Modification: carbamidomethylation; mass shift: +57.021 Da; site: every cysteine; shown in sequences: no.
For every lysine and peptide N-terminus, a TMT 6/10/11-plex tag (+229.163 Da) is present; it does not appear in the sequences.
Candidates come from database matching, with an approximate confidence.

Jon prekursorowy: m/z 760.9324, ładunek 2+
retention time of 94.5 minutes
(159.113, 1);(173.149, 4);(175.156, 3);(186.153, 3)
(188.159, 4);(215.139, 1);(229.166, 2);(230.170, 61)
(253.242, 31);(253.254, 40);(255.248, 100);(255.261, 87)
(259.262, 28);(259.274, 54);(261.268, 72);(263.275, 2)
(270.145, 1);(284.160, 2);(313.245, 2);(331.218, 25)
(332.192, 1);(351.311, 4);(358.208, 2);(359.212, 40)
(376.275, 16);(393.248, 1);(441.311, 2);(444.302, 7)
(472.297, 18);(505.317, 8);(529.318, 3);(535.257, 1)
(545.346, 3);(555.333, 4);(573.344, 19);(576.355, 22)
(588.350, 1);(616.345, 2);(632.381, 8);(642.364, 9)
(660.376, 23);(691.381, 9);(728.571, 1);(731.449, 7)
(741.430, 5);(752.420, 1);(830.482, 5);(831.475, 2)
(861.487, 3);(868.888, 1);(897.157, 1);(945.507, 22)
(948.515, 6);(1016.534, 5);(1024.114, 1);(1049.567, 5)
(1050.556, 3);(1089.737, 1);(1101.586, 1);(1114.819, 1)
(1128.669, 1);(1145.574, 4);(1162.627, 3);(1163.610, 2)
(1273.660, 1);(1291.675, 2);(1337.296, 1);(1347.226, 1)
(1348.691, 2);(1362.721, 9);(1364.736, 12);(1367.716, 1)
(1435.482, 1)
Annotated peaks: [(376.275, "y1"), (505.317, "y2"), (576.355, "y3"), (691.381, "y4"), (861.487, "y6"), (948.515, "y7"), (1049.567, "y8"), (359.212, "b1"), (472.297, "b2"), (573.344, "b3"), (660.376, "b4"), (830.482, "b6"), (945.507, "b7"), (555.333, "b3-H2O"), (642.364, "b4-H2O"), (741.430, "b5-H2O"), (331.218, "a1"), (444.302, "a2"), (545.346, "a3"), (632.381, "a4"), (752.420, "prec-NH3^2"), (230.170, "whole tag")]
Interpretation: ELTSVADAEK (confidence 0.99)
PTMs: only the fixed ones | Elemental formula: C60[13C]8H115N13[15N]2O23 | Explained intensity: 38% | Backbone bonds with an ion: 8 of 9 | Protein: Protein disulfide-isomerase (MGAL_10B041861, A0A8B6G1S8) | Neutral mass: 1519.850 Da | Residues the ladder does not order: V5-A6

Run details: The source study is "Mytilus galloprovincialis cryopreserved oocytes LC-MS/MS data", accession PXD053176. The sample was prepared from Mytilus galloprovincialis. Experimental condition: material: oocytes; multiplexed conditions: seawater control, DMSO 1.5 M, ethylene glycol 1.5 M, each cryoprotectant with flash freezing or monitored slow freezing; fraction: 3. Digestion: trypsin. Instrument of acquisition: LTQ Orbitrap Elite.